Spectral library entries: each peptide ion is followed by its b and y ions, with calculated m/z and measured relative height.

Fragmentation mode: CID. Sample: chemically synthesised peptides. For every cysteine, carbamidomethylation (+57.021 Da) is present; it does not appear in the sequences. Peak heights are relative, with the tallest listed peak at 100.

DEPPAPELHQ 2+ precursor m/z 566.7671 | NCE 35
245.077 2 b2
444.732 100 y8^2+
493.733 2 b9^2+
509.254 1 y9^2+
510.219 5 b5
623.315 5 y5
791.405 5 y7
888.457 3 y8
986.458 2 b9

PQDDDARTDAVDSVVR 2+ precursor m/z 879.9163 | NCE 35
341.146 2 b3
373.256 1 y3
456.173 4 b4
460.288 77 y4
507.710 1 b9^2+
543.228 2 b10^2+
559.302 4 y10^2+
571.199 9 b5
575.315 6 y5
592.763 1 b11^2+
594.820 100 y11^2+
650.276 8 b12^2+
652.334 46 y12^2+
674.383 6 y6
693.792 3 b13^2+
709.847 52 y13^2+
743.326 2 b14^2+
745.420 68 y7
767.361 12 y14^2+
792.860 1 b15^2+
798.338 8 b7
831.390 3 y15^2+
860.447 7 y8
899.385 2 b8
961.495 15 y9
1014.412 54 b9
1085.449 2 b10
1184.518 5 b11
1188.633 12 y11
1299.545 87 b12
1303.660 2 y12
1485.645 2 b14
1584.714 9 b15

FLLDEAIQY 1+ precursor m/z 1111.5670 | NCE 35
374.244 3 b3
489.271 13 b4
494.261 2 y4
618.313 7 b5
623.304 3 y5
689.350 59 b6
738.330 3 y6
802.435 93 b7
851.415 9 y7
930.493 100 b8
964.499 3 y8

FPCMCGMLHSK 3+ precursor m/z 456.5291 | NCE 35
147.113 4 y1
186.106 2 y3^2+
234.145 8 y2
242.648 4 y4^2+
245.128 11 b2
308.168 3 y5^2+
336.679 8 y6^2+
371.204 22 y3
405.159 8 b3
416.694 9 y7^2+
482.214 6 y8^2+
484.288 24 y4
536.200 8 b4
562.229 67 y9^2+
567.721 11 b9^2+
610.756 100 y10^2+
611.237 54 b10^2+
615.328 14 y5
672.350 15 y6
696.230 2 b5
753.252 17 b6
832.380 6 y7
884.292 6 b7
963.421 1 y8
997.376 3 b8

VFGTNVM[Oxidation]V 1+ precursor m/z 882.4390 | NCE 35
265.122 5 y2
364.190 8 y3
405.213 2 b4
478.233 9 y4
519.256 28 b5
579.281 7 y5
618.325 100 b6
636.302 23 y6
765.360 48 b7
783.371 14 y7

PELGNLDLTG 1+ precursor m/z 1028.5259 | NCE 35
340.187 4 b3
397.208 4 b4
405.198 1 y4
511.251 13 b5
518.282 2 y5
624.335 48 b6
689.346 4 y7
739.362 100 b7
802.430 17 y8
852.446 61 b8
931.473 7 y9
953.494 49 b9

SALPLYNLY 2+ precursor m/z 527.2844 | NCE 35
159.076 2 b2
182.081 39 y1
272.160 33 b3
295.165 11 y2
369.213 3 b4
409.208 80 y3
482.297 30 b5
572.271 25 y4
645.361 100 b6
685.356 4 y5
759.404 27 b7
782.408 96 y6
872.488 86 b8
895.492 4 y7

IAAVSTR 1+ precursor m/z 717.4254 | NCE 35
256.166 100 b3
276.167 20 y2
355.234 68 b4
363.199 23 y3
442.266 13 b5
462.267 31 y4
533.304 38 y5
543.314 17 b6
604.341 17 y6

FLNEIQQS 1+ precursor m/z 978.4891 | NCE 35
362.167 14 y3
375.203 3 b3
475.251 6 y4
504.245 22 b4
604.294 3 y5
617.329 50 b5
718.337 9 y6
745.388 58 b6
831.421 2 y7
873.446 100 b7

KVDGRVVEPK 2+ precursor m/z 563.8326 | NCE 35
228.171 2 b2
244.166 44 y2
343.198 11 b3
364.227 2 y6^2+
373.208 2 y3
377.732 1 b7^2+
392.737 4 y7^2+
442.253 7 b8^2+
450.251 5 y8^2+
472.277 2 y4
490.780 8 b9^2+
499.785 41 y9^2+
556.320 2 b5
571.345 2 y5
655.389 2 b6
727.446 2 y6
754.457 12 b7
784.468 21 y7
883.500 100 b8
899.495 15 y8
980.552 4 b9
998.563 11 y9

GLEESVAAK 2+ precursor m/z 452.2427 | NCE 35
147.113 5 y1
171.113 34 b2
218.150 9 y2
289.187 19 y3
300.155 11 b3
367.190 37 y7^2+
388.255 9 y4
423.732 3 y8^2+
429.198 15 b4
475.287 20 y5
516.230 5 b5
604.330 48 y6
615.298 5 b6
686.336 6 b7
733.373 100 y7
757.373 8 b8

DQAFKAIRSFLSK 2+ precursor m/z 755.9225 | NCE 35
234.145 4 y2
244.093 14 b2
315.130 18 b3
331.169 2 b6^2+
347.229 6 y3
369.219 2 y6^2+
425.761 2 y7^2+
461.279 3 y8^2+
462.198 6 b4
465.761 2 b8^2+
494.297 4 y4
509.277 2 b9^2+
525.327 7 y9^2+
581.329 9 y5
582.812 6 b10^2+
590.293 4 b5
598.861 13 y10^2+
634.380 32 y11^2+
639.354 13 b11^2+
661.330 13 b6
682.870 24 b12^2+
698.409 100 y12^2+
737.430 54 y6
774.414 7 b7
850.515 22 y7
921.552 48 y8
930.516 9 b8
1017.548 4 b9
1049.647 30 y9
1164.616 9 b10
1196.715 11 y10
1267.752 7 y11
1277.700 15 b11
1364.732 5 b12